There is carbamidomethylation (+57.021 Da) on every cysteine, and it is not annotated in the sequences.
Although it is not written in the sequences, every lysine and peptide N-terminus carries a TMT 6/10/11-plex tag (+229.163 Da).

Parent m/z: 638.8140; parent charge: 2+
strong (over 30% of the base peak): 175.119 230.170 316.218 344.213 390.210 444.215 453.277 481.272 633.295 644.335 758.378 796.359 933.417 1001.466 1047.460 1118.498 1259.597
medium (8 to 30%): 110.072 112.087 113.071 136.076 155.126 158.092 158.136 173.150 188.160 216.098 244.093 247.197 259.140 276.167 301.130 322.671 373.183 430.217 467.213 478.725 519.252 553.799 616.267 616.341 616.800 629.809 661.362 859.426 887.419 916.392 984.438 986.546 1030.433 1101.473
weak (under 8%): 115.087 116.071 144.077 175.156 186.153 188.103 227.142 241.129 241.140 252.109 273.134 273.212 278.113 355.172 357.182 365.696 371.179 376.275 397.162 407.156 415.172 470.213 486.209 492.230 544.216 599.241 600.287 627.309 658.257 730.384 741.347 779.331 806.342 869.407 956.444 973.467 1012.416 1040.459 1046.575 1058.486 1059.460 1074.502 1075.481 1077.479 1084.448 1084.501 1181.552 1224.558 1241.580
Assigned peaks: 110.072 is Imm-H; 112.087 is Imm-R-NH3; 136.076 is Imm-Y; 158.092 is y1-NH3; 175.119 is y1; 188.103 is int NT-CO; 216.098 is int NT; 230.170 is tag ion; 244.093 is int NE; 259.140 is y2-NH3; 273.134 is int HY-CO; 276.167 is y2; 278.113 is int YN; 301.130 is int HY; 316.218 is a1; 344.213 is b1; 371.179 is b4-NH3²⁺; 373.183 is y3-NH3; 390.210 is y3; 407.156 is int YNE; 415.172 is int HYN; 444.215 is b5²⁺; 453.277 is a2; 467.213 is y7²⁺; 481.272 is b2; 492.230 is b6-H2O²⁺; 519.252 is y4; 544.216 is int HYNE; 616.267 is y5-NH3; 616.341 is a3; 627.309 is b3-NH3; 629.809 is prec-H2O²⁺; 633.295 is y5; 644.335 is b3; 730.384 is a4; 741.347 is b4-NH3; 758.378 is b4; 779.331 is y6-NH3; 796.359 is y6; 859.426 is a5; 869.407 is b5-H2O; 887.419 is b5; 916.392 is y7-NH3; 933.417 is y7; 973.467 is a6; 984.438 is b6-NH3; 1001.466 is b6; 1084.501 is b7-H2O
Possible sequences:
1. NHYNENTR - confident, 99%
Elemental formula: C50[13C]4H82N17[15N]O18
Theoretical neutral mass: 1275.6159 Da
Precursor mass error: -1.9 ppm
Matched intensity: 68%
Cleavages seen: 7 of 7
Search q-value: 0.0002
Precursor neutral mass: 1275.613 Da

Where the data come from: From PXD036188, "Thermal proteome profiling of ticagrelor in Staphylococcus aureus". Sample organism: Staphylococcus aureus. Digestion was done with trypsin. Measurements were performed with Q Exactive as the instrument.